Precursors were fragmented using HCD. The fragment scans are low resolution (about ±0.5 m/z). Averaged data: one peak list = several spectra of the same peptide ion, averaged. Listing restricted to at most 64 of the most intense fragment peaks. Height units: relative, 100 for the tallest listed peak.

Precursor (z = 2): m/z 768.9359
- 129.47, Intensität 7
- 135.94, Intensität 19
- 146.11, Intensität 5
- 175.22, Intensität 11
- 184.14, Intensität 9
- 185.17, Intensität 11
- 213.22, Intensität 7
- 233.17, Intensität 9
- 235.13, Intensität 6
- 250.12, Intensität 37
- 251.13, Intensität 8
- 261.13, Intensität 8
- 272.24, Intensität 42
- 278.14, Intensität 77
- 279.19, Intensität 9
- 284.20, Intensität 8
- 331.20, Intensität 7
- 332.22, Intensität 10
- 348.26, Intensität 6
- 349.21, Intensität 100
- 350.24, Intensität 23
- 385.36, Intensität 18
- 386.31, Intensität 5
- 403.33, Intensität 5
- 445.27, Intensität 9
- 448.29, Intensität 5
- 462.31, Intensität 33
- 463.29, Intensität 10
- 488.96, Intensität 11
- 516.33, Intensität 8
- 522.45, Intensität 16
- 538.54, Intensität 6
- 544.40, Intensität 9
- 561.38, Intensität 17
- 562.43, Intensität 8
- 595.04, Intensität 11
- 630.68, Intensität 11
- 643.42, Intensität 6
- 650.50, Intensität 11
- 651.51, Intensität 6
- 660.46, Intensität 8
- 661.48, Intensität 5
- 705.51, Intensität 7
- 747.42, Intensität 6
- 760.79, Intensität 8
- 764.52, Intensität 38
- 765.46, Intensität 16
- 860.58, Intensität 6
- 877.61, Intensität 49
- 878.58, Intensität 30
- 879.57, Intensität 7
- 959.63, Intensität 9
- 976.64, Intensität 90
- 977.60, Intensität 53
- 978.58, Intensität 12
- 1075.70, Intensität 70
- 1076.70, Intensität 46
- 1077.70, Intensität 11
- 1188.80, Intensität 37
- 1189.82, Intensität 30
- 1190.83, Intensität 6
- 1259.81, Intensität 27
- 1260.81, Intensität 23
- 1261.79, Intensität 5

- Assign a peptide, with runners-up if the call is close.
  NYALVVLNQHLPR (confidence 99%)

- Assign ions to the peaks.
  y_1: 175.22
y_2: 272.24
y_3: 385.36
y_4: 522.45
y_5: 650.50
y_6: 764.52
y_7: 877.61
y_8: 976.64
y_8^2+: 488.96
y_9: 1075.70
y_9^2+: 538.54
y_10: 1188.80
y_10^2+: 595.04
y_11: 1259.81
y_11^2+: 630.68
b_2: 278.14
b_3: 349.21
b_4: 462.31
b_5: 561.38
b_6: 660.46
y_6-17: 747.42
y_7-17: 860.58
y_8-17: 959.63
b_2-17: 261.13
b_3-18: 331.20
b_3-17: 332.22
b_4-17: 445.27
b_5-17: 544.40
b_6-17: 643.42
a_2: 250.12
b_3 iso1: 350.24
y_3 iso1: 386.31
b_4 iso1: 463.29
b_5 iso1: 562.43
y_5 iso1: 651.51
y_6 iso1: 765.46
y_7 iso1: 878.58
y_8 iso1: 977.60
y_9 iso1: 1076.70
y_10 iso1: 1189.82
y_11 iso1: 1260.81